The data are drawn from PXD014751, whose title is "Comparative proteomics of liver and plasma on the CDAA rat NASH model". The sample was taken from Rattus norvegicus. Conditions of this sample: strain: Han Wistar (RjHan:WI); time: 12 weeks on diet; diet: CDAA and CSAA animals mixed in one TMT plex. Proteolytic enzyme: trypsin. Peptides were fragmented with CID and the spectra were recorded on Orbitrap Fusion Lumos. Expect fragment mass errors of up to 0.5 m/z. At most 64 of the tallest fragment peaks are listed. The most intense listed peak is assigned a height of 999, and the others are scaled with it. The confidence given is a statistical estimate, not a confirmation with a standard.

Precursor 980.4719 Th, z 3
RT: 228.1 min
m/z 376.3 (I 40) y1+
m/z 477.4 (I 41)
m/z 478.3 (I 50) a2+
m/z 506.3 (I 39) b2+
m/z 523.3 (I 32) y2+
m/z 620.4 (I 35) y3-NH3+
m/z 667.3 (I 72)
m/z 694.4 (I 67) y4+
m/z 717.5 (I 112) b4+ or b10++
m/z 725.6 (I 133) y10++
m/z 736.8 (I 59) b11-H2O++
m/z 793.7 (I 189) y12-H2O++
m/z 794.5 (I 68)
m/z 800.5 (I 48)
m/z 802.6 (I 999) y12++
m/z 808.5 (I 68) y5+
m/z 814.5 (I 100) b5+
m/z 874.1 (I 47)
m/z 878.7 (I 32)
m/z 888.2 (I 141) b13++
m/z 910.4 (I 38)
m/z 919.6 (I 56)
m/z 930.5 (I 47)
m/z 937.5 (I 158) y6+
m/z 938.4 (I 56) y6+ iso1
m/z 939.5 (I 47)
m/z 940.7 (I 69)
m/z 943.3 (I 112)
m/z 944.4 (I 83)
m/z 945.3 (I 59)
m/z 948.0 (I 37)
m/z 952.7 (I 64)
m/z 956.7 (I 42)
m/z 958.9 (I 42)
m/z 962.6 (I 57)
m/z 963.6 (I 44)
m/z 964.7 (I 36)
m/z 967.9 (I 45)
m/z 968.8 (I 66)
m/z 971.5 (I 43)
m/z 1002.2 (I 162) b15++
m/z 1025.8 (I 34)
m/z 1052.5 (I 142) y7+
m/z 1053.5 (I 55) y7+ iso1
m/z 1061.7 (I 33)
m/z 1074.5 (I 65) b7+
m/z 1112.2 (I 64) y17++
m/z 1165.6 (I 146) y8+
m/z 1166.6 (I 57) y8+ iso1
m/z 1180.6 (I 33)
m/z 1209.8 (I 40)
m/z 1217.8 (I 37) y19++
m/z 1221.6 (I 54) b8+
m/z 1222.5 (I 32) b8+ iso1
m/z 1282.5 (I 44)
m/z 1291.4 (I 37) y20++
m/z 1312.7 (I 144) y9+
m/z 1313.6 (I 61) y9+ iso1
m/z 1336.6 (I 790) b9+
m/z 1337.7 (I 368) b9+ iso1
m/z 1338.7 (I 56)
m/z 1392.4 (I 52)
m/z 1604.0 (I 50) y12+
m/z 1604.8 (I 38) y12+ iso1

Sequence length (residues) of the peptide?
Peptide length = 21 residues.

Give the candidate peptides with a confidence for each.
[TMT6plex]-EFPNPEMFDPGHFLDENGNFK[TMT6plex]
Match probability: 99%
Not ruled out: none

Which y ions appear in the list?
y1, y2, y4, y5, y6, y7, y8, y9, y10, y12, y17, y19 and y20.